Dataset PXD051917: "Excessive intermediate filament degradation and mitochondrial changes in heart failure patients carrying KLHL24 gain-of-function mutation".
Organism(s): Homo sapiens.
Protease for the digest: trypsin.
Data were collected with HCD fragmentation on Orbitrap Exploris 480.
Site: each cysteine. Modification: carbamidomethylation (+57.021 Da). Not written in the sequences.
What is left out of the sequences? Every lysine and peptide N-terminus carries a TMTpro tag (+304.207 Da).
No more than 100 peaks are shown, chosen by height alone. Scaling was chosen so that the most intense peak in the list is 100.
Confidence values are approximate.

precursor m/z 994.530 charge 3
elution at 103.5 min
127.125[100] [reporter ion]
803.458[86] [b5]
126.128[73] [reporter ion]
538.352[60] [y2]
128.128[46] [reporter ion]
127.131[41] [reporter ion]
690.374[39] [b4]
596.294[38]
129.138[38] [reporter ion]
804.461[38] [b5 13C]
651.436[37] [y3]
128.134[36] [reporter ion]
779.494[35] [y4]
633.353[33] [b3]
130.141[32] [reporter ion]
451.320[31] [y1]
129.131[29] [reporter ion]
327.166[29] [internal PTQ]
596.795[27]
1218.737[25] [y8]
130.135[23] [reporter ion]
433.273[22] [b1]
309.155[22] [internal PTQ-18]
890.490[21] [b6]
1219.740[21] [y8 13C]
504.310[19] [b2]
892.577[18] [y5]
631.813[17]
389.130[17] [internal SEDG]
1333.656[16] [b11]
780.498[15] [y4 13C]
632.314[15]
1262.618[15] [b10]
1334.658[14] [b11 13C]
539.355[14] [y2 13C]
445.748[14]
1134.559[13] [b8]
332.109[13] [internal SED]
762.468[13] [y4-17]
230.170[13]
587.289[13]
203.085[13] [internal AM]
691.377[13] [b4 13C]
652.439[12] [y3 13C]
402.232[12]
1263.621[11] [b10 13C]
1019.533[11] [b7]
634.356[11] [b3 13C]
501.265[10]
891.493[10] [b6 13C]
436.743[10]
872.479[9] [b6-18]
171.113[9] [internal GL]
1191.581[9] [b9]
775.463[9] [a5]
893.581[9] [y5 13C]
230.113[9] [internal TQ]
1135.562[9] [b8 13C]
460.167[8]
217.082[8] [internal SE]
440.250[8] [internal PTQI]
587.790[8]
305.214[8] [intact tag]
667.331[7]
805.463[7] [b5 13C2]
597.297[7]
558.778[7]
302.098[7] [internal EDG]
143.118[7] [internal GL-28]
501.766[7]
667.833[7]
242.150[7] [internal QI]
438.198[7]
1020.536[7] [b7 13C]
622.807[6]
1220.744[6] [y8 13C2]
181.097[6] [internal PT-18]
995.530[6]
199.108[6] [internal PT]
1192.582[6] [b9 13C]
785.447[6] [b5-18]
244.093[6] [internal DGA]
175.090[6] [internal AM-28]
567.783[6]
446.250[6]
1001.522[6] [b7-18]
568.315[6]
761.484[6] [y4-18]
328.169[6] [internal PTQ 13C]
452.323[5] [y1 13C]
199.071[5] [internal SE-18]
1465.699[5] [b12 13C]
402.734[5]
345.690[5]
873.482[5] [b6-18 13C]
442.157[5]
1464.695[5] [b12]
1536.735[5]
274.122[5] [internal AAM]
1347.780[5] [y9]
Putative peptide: QAEGLSEDGAAMAVEPTQIQLSK
Estimated probability: 99%
Molecular formula: C115[13C]14H215N29[15N]4O44S
Monoisotopic mass: 2980.5672 Da
Cleavages seen: 19 of 22
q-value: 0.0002
Source protein: Dystrophin (DMD, P11532)
Position in protein: 1932-1954